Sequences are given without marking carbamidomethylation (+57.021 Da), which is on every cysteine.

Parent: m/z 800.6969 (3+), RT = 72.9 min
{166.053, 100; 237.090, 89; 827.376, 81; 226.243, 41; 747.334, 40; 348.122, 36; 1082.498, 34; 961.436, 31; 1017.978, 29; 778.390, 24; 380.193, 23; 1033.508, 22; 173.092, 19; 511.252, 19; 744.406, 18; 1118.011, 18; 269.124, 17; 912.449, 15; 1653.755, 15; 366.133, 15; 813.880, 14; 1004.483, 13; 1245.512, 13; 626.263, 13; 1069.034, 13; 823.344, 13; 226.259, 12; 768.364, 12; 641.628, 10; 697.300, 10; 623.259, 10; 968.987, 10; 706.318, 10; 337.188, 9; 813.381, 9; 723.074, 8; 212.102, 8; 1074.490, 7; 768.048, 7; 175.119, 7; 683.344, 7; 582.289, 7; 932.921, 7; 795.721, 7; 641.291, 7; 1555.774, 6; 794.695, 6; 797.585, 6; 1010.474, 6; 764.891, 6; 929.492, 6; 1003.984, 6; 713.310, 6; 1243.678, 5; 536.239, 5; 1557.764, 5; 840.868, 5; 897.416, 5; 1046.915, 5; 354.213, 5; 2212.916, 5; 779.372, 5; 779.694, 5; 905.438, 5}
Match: IEHMDAGS(+79.97)PARPTPIPNGIEAM(+15.99)
Estimated confidence: 0.99
Calculated monoisotopic mass: 2399.0651 Da | Matched intensity: 73% | Bond coverage: 10 of 21 | Neutral mass: 2399.069 Da | Cleavage: one end was not made by the enzyme | Residues the ladder does not order: I1-H3, M4-D5, G7-R11, P12-I15, P16-N17
Peak assignments: y1 at 166.053; y2-CH4SO at 173.092; internal PN at 212.102; y2 at 237.090; internal PNG at 269.124; y3-H2O at 348.122; y3 at 366.133; b3 at 380.193; internal PNGIE at 511.252; y5 at 536.239; internal PNGIEA at 582.289; b11 2+ at 623.259; b5 at 626.263; y13-NH3 2+ at 683.344; b6 at 697.300; y7 at 747.334; b15-H3PO4 2+ at 778.390; p-H2O 3+ at 794.695; b8-H3PO4 at 823.344; b15 2+ at 827.376; b18-H3PO4 2+ at 912.449; b17 2+ at 932.921; b18 2+ at 961.436; b19-H3PO4 2+ at 968.987; b19 2+ at 1017.978; b20-H3PO4 2+ at 1033.508; b21-H3PO4 2+ at 1069.034; b20 2+ at 1082.498; b21 2+ at 1118.011; b11 at 1245.512; b15-H3PO4 at 1555.774; b15 at 1653.755

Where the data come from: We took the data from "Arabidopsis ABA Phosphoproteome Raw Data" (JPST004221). Origin (species): Arabidopsis thaliana. Experimental condition: strain: Col-0; genotype: wild type; material: root; treatment: abscisic acid (ABA); dose: 50 µM; time: 0 min; extract: phosphopeptide enrichment (HAMMOC). Proteins were cut into peptides with trypsin. Spectra were recorded on Q Exactive using HCD fragmentation.